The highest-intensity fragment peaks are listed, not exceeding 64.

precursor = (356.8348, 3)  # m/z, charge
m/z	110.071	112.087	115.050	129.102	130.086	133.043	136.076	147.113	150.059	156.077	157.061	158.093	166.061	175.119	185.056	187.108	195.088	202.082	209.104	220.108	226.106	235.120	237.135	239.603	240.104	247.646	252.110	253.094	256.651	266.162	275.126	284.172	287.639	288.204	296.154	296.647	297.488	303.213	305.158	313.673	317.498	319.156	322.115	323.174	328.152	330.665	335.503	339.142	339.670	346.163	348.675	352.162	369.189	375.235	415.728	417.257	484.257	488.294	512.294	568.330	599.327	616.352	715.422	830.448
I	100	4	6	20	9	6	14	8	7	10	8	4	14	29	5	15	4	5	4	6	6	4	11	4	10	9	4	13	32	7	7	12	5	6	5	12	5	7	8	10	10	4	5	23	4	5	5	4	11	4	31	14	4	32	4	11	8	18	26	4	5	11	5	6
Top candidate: GGHSGM[Oxidation]EIHK (98%)
PTMs: oxidation on M6
Molecular formula: C43H69N15O15S
Theoretical neutral mass: 1067.4818 Da
Bond coverage: 5 of 9
Precursor neutral mass: 1067.483 Da
Peak assignments:
110.07 → imm. H
129.10 → y1-H2O+
284.17 → y2+
130.09 → y1-NH3+
147.11 → y1+
266.16 → y2-H2O+
115.05 → b2+
335.50 → prec-CH4SO+++
252.11 → b3+
339.14 → b4+
Likely interfering peptide: VHDVQANKR (3+), giving y1+ 175.12, b2+ 237.14, y2+ 303.21, b3+ 352.16, y3+ 417.26, y4+ 488.29, y5+ 616.35, y6+ 715.42, y7+ 830.45

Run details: Digestion enzyme: trypsin. Instrument: Orbitrap Exploris 480 (fragmentation by HCD).